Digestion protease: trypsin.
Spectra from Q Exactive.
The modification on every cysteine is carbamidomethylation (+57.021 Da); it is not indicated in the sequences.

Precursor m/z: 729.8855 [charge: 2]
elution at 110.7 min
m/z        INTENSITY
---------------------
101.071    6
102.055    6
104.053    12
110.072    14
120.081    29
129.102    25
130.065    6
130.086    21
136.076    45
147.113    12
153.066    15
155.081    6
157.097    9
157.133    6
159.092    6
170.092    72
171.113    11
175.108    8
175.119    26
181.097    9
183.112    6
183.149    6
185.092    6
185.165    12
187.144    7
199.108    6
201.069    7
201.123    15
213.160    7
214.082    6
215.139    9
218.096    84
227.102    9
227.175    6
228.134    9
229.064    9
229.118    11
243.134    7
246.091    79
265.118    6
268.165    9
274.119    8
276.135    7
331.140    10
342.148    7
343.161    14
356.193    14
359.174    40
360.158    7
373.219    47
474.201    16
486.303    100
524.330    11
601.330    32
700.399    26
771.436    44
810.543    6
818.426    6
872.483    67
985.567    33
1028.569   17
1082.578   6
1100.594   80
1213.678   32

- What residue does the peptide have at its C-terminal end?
  R (arginine).

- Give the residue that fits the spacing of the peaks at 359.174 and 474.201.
  For a gap of 115.027, the match is aspartate (D), with residue mass 115.027.

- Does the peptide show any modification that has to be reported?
  None.

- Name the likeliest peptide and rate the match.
  NMIDLTAVDIPTR
Probability correct: 99%
Close rivals: n/a

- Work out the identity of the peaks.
  104.053: immonium M
171.113: internal AV
175.119: y1
181.097: internal PT-H2O
187.144: internal LT-CO
199.108: internal PT
201.123: internal ID-CO
215.139: internal LT
218.096: a2
229.064: b2-NH3
229.118: internal ID
246.091: b2
342.148: b3-NH3
356.193: y3-NH3
359.174: b3
360.158: internal MID
373.219: y3
474.201: b4
486.303: y4
601.330: y5
700.399: y6
771.436: y7
872.483: y8
985.567: y9
1082.578: y10-H2O
1100.594: y10
1213.678: y11

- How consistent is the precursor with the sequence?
  Expected m/z 729.8847; deviation +1.1 ppm.

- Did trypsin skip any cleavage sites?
  There are none.

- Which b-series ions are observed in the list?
  b2, b3 and b4.